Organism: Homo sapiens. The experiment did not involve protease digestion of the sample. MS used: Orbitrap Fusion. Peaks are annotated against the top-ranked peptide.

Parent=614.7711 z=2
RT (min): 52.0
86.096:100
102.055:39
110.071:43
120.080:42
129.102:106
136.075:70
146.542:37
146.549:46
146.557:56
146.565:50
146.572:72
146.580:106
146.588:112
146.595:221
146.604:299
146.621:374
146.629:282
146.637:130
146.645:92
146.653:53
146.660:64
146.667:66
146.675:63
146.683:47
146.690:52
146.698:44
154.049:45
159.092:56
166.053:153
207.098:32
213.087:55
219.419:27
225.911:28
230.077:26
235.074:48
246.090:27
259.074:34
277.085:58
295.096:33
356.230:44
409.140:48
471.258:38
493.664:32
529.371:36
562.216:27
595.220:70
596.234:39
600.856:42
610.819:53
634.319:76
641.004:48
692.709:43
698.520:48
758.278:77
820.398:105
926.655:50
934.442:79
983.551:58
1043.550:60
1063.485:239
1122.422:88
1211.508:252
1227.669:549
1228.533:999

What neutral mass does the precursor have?
It comes to 1227.528 Da, via (m/z − 1.00728) × 2.

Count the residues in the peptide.
Number of residues: 9.

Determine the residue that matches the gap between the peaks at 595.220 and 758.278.
Measured gap 163.058 versus residue mass 163.063: a match to tyrosine (Y).

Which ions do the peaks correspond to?
86.096: immonium L/I
102.055: immonium E
136.075: immonium Y
159.092: immonium W
166.053: y1
277.085: y2-H2O
295.096: y2
356.230: b3
409.140: y3
471.258: b4
595.220: y4
634.319: b5
758.278: y5
820.398: b6
934.442: b7
1063.485: b8
1228.533: prec

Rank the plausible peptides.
{"KLNDYWNEM(ox)": "secure, 99%"}

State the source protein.
MORC family CW-type zinc finger protein 3 (MORC3, Q14149), residues 377 to 385.